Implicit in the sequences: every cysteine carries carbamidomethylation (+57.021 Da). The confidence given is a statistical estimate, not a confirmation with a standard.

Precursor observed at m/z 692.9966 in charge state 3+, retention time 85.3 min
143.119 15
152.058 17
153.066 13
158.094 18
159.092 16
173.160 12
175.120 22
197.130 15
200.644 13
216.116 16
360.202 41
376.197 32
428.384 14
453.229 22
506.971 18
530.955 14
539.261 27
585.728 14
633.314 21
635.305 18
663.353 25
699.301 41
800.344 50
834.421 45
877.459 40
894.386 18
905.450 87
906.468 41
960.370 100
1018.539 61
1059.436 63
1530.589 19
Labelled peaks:
158.094: y1-NH3
175.120: y1
376.197: y4
453.229: b8^2
539.261: y5
663.353: b5
699.301: y6
800.344: y7
834.421: b7
877.459: a8
905.450: b8
960.370: y8
1018.539: b9
1059.436: y9
Candidate: ERTYLGNALVCTCYGGSR
Assignment confidence: very strong
Next best: none
Modifications: only the fixed ones
Formula: C86H137N27O29S2
Precursor mass error: +7.8 ppm
Explained intensity: 65%
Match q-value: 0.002
Species: Mus musculus
Observed mass: 2075.968 Da

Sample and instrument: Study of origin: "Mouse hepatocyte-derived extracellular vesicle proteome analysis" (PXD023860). The analysed material came from Mus musculus. Sample conditions: strain: AML12; material: extracellular vesicles from hepatocyte conditioned medium; genotype: wild type; medium: serum-free medium; time: 48 h conditioning; extract: ultracentrifugation EV pellet. enzyme=trypsin. Run on Q Exactive.